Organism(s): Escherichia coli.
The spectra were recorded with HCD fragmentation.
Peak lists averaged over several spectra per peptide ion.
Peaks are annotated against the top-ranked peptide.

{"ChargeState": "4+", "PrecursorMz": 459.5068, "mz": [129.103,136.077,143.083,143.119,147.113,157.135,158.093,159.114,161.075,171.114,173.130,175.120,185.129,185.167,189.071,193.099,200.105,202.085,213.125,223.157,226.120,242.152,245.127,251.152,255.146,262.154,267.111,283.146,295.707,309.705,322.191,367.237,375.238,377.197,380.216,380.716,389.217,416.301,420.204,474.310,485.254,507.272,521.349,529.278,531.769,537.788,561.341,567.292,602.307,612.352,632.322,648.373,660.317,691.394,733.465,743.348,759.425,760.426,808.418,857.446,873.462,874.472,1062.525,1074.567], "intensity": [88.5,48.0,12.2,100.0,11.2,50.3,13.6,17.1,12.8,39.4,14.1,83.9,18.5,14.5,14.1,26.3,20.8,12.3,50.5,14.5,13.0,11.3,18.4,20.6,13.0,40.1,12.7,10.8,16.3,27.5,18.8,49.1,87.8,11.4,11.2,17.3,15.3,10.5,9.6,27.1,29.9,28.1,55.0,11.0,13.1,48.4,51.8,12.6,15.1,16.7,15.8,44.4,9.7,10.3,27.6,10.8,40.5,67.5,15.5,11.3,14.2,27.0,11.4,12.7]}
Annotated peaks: 175.120 y1 +R, 262.154 y2 +S, 375.238 y3 +I, 474.310 y4 +V, 561.341 y5 +S, 648.373 y6 +S, 1074.567 b10, 537.788 b10++, 158.093 y1-NH3, 245.127 y2-NH3, 612.352 parent+++
Proposed sequence: MKKGTVLNSDISSVISR
Assignment confidence: 90%
Also possible: n/a
Cleavages seen: 7 of 16
Protein match: D-ribose pyranase (rbsD, P04982)
Location: 1-17
Organism: Escherichia coli